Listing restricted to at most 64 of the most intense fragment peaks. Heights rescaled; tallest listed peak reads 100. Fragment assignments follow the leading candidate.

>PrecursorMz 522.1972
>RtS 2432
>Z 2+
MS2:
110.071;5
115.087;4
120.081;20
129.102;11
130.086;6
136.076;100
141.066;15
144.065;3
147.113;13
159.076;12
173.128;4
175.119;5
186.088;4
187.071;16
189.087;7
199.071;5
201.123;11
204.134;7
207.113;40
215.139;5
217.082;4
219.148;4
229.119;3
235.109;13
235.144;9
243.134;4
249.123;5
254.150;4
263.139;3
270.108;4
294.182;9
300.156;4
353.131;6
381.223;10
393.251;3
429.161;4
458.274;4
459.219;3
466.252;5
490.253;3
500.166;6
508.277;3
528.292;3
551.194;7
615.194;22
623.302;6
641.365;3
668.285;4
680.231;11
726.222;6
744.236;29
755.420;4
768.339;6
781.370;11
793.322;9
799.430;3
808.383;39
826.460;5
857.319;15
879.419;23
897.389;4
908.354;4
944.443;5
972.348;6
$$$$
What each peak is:
147.113 → y1 +K
204.134 → y2 +G
353.131 → y3 +C[+45.9877]
500.166 → y4 +M[+15.9949]
615.194 → y5 +D
744.236 → y6 +E
857.319 → y7 +L
429.161 → y7++
972.348 → y8 +D
187.071 → b2 +AD
300.156 → b3 +L
129.102 → y1-H2O
130.086 → y1-NH3
551.194 → y5-CH4SO
726.222 → y6-H2O
793.322 → y7-CH4SO
908.354 → y8-CH4SO
159.076 → a2
Sequences that fit:
#1 ADLEDM[+15.9949]C[+45.9877]GK	very strong, 99%
Mods: oxidation on M6 and methylthio (MMTS) blocking on C7 | Molecular formula: C39H66N10O17S3 | Matched intensity: 29% | Bonds covered: 8 of 8 | Organism: Rattus norvegicus | Observed mass: 1042.380 Da | Stretches of unproven order: none
Likely co-fragmented peptide: YAGQDDVFK, charge 2, m/z 521.75; its peaks: b2 235.109, y2 294.182, y3 393.251, y4 508.277, y5 623.302, y7 808.383, y8 879.419

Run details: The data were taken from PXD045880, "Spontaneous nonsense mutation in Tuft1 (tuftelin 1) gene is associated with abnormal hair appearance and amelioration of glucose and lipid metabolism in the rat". The sample under study is from Rattus norvegicus. Sample conditions: strain: BXH6 recombinant inbred; material: liver; genotype: Tuft1 nonsense mutant. The proteins had been digested by trypsin. Spectra were recorded on Orbitrap Exploris 480 using HCD fragmentation.